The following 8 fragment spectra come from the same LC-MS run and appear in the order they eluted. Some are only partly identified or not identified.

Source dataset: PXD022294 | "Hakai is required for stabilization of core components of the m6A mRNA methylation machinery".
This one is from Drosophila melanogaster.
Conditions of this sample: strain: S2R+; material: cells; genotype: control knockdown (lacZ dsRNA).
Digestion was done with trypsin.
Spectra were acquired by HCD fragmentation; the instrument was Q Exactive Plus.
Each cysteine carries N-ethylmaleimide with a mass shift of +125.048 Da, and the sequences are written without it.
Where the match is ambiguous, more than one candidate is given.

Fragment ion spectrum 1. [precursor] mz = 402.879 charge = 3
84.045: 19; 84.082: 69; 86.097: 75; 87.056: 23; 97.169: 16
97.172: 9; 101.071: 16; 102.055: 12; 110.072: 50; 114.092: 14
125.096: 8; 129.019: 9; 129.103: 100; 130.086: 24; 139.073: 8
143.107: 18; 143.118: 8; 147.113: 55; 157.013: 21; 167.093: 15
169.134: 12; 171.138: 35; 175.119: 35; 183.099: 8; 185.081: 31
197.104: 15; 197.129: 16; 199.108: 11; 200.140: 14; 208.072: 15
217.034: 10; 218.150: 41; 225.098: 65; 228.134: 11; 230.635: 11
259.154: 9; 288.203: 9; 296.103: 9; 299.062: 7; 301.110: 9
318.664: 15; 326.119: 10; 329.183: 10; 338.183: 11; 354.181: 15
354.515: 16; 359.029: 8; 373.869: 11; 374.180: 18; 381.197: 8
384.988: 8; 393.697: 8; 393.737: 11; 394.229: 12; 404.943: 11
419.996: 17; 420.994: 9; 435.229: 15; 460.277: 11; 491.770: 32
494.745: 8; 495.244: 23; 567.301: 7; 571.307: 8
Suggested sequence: SHLGSHQLEAK
P(correct): 99%
Peak assignments: 129.103 is y1-H2O, 86.097 is imm L/I, 84.082 is imm K-NH3, 225.098 is b2, 147.113 is y1, 110.072 is imm H, 218.150 is y2, 491.770 is y9^2+, 130.086 is y1-NH3, 495.244 is b9^2+, 84.045 is imm E-H2O, 374.180 is b7^2+, 101.071 is imm Q, 197.104 is a2, 435.229 is y8^2+, 200.140 is y2-H2O, 102.055 is imm E, 460.277 is y4, 338.183 is b3, 373.869 is y10^3+, 329.183 is y3-H2O, 571.307 is y5-NH3

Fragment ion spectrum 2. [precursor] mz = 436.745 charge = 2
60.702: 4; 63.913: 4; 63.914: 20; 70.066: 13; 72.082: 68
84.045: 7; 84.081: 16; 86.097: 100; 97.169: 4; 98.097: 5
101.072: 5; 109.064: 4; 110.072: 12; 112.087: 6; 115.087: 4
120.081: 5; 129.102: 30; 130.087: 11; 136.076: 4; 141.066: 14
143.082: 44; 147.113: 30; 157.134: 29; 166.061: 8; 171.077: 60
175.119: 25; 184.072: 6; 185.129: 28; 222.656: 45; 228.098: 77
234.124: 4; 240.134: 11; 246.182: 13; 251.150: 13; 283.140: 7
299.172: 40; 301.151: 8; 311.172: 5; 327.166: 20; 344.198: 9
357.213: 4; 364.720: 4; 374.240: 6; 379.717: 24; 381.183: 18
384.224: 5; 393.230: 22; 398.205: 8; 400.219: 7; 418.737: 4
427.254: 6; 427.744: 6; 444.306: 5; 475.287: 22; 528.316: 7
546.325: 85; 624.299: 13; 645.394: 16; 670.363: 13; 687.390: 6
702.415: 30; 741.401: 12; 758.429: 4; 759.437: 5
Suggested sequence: TQPTALNK
P(correct): 50%
Alternatives: TQPATLNK, probability 5%
Two adjacent residues could be the other way round.
Peak assignments, taking the likeliest candidate: 86.097 is imm L/I, 546.325 is y5, 299.172 is a3, 129.102 is y1-H2O, 147.113 is y1, 327.166 is b3, 84.081 is imm K-NH3, 70.066 is imm P, 130.087 is y1-NH3, 398.205 is internal-QPTA, 400.219 is internal-TALN, 84.045 is imm Q-NH3, 528.316 is y5-H2O, 427.744 is precursor-H2O^2+, 374.240 is y3, 101.072 is imm Q, 357.213 is y3-NH3

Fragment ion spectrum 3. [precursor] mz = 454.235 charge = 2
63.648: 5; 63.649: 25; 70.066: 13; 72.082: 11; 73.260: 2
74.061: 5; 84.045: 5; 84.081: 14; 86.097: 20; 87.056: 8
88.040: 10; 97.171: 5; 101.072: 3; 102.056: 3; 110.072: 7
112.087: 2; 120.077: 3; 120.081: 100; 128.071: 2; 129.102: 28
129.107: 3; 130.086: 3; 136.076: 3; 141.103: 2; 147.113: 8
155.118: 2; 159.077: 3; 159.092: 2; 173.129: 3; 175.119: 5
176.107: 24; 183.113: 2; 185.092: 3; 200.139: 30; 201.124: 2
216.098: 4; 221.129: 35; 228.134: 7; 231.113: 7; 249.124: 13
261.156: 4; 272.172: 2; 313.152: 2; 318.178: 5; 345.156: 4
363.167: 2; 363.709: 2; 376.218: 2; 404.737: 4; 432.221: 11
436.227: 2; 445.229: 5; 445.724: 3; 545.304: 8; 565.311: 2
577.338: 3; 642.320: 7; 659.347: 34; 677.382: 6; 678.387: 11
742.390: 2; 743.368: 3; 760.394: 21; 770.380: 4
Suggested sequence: FTNLNGNK
P(correct): 99%
Peak assignments: 120.081 is imm F, 221.129 is a2, 659.347 is y6, 200.139 is internal-NL-CO, 129.102 is y1-H2O, 760.394 is y7, 86.097 is imm L/I, 84.081 is imm K-NH3, 249.124 is b2, 432.221 is y4, 147.113 is y1, 545.304 is y5, 87.056 is imm N, 228.134 is internal-NL, 231.113 is b2-H2O, 642.320 is y6-NH3, 318.178 is y3, 445.229 is precursor-H2O^2+, 74.061 is imm T, 345.156 is b3-H2O, 216.098 is internal-TN, 261.156 is y2, 130.086 is y1-NH3, 445.724 is precursor-NH3^2+, 743.368 is y7-NH3, 742.390 is y7-H2O, 363.167 is b3

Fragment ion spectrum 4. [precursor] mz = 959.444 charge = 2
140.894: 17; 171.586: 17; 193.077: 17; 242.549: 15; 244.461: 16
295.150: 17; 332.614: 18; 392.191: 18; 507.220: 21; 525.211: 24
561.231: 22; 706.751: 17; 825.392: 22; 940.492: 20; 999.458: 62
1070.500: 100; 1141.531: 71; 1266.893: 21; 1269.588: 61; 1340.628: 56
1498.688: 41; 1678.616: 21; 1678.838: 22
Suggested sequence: FGNTSAAQAASSSGSSSTTAK
P(correct): 90%
Peak assignments: 1070.500 is y12, 1141.531 is y13, 999.458 is y11, 1269.588 is y14, 1340.628 is y15, 1498.688 is y17, 561.231 is b6-NH3, 825.392 is y9, 507.220 is b5

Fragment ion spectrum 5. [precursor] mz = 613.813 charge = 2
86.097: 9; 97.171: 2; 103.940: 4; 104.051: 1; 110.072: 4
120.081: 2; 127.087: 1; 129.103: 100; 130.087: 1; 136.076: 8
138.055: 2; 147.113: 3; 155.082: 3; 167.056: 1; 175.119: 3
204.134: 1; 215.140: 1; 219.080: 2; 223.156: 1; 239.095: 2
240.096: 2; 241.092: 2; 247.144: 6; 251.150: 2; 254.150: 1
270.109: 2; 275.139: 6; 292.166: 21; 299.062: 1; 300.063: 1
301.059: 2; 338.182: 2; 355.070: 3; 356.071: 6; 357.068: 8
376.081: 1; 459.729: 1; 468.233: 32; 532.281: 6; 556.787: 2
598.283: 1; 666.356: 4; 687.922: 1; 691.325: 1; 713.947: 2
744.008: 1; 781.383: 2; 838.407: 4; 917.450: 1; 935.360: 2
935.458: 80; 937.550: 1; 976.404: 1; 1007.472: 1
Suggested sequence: YKPGDTINYR
P(correct): 99%
Peak assignments: 935.458 is y8, 468.233 is y8^2+, 292.166 is b2, 86.097 is imm L/I, 136.076 is imm Y, 532.281 is y9^2+, 275.139 is b2-NH3, 666.356 is y5, 838.407 is y7, 155.082 is internal-PG, 175.119 is y1, 781.383 is y6, 338.182 is y2, 270.109 is internal-PGD, 127.087 is internal-PG-CO, 598.283 is internal-PGDTIN, 215.140 is internal-TI, 917.450 is y8-H2O

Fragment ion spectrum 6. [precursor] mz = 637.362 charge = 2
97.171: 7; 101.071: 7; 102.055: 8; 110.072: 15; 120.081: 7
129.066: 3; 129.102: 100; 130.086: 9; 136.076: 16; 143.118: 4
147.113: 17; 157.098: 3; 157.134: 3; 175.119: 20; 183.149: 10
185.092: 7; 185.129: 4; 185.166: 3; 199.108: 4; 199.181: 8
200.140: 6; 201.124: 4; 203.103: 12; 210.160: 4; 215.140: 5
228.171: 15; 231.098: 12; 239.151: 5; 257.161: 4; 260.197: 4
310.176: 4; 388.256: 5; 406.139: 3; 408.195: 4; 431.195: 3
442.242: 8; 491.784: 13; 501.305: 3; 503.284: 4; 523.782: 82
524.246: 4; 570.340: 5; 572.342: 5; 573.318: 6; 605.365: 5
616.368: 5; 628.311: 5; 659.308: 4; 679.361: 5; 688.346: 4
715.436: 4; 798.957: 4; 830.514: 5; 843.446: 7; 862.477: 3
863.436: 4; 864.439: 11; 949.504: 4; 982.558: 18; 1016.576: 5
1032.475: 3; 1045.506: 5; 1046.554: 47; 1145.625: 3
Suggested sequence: KVPSM(+15.99)VLDQLK
P(correct): 99%
Peak assignments: 129.102 is y1-H2O, 523.782 is y9^2+, 1046.554 is y9, 982.558 is y9-CH4SO, 147.113 is y1, 228.171 is b2, 491.784 is y9-CH4SO^2+, 130.086 is y1-NH3, 101.071 is imm Q, 573.318 is y10^2+, 616.368 is y5, 605.365 is precursor-CH4SO^2+, 388.256 is y3, 715.436 is y6, 949.504 is y8, 260.197 is y2, 210.160 is b2-H2O, 503.284 is y4, 659.308 is internal-PSM(+15.99)VLD, 1145.625 is y10, 862.477 is y7, 431.195 is internal-VPSM(+15.99)

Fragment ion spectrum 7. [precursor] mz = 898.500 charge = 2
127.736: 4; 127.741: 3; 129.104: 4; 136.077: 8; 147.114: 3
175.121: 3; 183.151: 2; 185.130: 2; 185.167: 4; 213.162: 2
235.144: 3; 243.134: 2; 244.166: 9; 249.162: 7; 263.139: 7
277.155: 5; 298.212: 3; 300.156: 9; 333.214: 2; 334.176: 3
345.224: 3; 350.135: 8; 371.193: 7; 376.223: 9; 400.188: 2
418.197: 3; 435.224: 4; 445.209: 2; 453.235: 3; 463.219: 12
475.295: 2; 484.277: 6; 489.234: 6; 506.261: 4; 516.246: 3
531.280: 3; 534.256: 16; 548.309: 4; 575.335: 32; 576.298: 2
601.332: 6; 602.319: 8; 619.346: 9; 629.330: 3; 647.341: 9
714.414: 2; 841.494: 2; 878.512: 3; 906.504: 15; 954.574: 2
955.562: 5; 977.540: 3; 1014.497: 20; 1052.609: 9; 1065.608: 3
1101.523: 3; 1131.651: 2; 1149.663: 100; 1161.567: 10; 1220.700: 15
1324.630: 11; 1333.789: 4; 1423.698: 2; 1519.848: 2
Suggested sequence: LYGELAPPGALLGSGGVPK
P(correct): 99%
Peak assignments: 1149.663 is y13, 575.335 is y13^2+, 1220.700 is y14, 463.219 is b4, 1052.609 is y12, 619.346 is a6, 647.341 is b6, 244.166 is y2, 300.156 is internal-GEL, 136.077 is imm Y, 350.135 is internal-YGE, 249.162 is a2, 371.193 is internal-GELA, 601.332 is y7, 277.155 is b2, 955.562 is y11, 548.309 is a5, 129.104 is y1-H2O, 1333.789 is y15, 435.224 is a4, 334.176 is b3, 629.330 is b6-H2O, 298.212 is internal-ALL, 147.114 is y1, 576.298 is b5, 1519.848 is y17, 243.134 is internal-EL, 445.209 is b4-H2O, 714.414 is y8, 1131.651 is y13-H2O, 185.130 is internal-LA

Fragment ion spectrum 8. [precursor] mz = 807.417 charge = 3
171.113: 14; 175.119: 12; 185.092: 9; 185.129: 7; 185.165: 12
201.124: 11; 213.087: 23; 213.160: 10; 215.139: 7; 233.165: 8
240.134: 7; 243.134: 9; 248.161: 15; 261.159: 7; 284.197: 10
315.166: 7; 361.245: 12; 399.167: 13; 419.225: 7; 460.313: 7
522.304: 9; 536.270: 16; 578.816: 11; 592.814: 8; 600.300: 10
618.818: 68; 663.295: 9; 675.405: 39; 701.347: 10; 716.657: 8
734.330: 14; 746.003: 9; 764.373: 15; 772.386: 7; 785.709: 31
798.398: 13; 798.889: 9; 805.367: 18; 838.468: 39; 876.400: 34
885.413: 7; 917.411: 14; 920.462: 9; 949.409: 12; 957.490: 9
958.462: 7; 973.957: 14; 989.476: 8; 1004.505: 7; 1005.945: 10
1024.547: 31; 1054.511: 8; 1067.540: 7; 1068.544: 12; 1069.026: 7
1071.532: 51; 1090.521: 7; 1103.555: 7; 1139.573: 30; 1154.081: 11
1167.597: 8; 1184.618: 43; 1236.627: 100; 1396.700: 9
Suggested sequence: LGLEATKEDNLPDWYSQVITK
P(correct): 99%
Peak assignments: 1236.627 is y10, 618.818 is y10^2+, 1071.532 is b10, 1184.618 is b11, 838.468 is y7, 675.405 is y6, 1024.547 is y8, 1139.573 is y9, 213.087 is internal-PD, 536.270 is b10^2+, 248.161 is y2, 171.113 is b2, 399.167 is internal-PDW, 185.165 is internal-VI-CO, 361.245 is y3, 1154.081 is y20^2+, 213.160 is internal-VI, 284.197 is b3, 1396.700 is b13, 185.092 is internal-PD-CO, 243.134 is internal-LE, 957.490 is b9, 1167.597 is b11-NH3, 1054.511 is b10-NH3, 592.814 is b11^2+, 315.166 is internal-SQV, 215.139 is internal-IT, 1069.026 is y18^2+, 460.313 is y4, 1004.505 is y17^2+